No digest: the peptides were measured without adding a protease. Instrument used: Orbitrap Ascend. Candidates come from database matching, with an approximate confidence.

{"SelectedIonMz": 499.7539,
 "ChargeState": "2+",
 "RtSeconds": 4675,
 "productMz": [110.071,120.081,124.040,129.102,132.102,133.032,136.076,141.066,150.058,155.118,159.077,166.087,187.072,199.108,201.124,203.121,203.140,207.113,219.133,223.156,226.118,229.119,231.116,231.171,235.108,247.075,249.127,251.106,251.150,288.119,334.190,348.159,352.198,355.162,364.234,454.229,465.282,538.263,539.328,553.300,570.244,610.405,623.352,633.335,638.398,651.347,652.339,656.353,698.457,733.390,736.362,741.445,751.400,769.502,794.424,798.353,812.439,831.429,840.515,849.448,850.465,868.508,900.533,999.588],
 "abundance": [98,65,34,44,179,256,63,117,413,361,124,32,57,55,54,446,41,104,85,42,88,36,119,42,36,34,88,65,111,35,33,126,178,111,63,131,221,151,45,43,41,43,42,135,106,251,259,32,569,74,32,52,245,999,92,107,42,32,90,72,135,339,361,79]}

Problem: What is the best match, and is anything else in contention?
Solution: GETIHIPTM
How sure: near certain, 99%

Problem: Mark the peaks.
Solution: 150.058 y1; 651.347 b6; 538.263 b5; 633.335 b6-18; 348.159 y3; 159.077 a2; 110.071 immonium H; 794.424 y7-18; 849.448 b8; 251.106 y2; 187.072 b2; 623.352 a6; 812.439 y7; 288.119 b3
Further peaks fit a co-eluting peptide: VMAPRTVLL (2+, m/z 500.31): 132.102 y1; 231.116 b2; 656.353 b6; 698.457 y6; 868.508 b8; 900.533 y8